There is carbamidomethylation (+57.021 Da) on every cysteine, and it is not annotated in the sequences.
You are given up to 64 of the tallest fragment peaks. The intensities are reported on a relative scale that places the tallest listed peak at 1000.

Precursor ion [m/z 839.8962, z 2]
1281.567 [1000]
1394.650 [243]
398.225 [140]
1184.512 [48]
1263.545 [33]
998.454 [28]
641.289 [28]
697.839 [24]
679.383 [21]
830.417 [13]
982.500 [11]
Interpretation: FHLPGETEEEFSTR
How sure: very likely
Modifications: none; Elemental formula: C74H107N19O26; Calculated mass: 1677.7635 Da; Matched intensity: 97%; Bonds covered: 4 of 13; Order not shown by the fragments: F1-H2, G5-E6, T7-R14
Fragment ions:
1281.57	y11
1394.65	y12
398.23	b3
1184.51	y10
1263.55	y11-H2O
998.45	y8
641.29	y11 2+
697.84	y12 2+

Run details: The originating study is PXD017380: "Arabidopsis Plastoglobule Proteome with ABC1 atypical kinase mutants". Sampled organism(s): Arabidopsis thaliana. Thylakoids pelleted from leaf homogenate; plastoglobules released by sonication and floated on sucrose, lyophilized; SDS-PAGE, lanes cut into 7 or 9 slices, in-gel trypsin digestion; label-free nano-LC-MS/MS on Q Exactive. Experimental condition: strain: Col-0; time: 2.5 weeks growth; medium: soil, 16 hour photoperiod. The protease used was trypsin. Mass spectrometer: Q Exactive.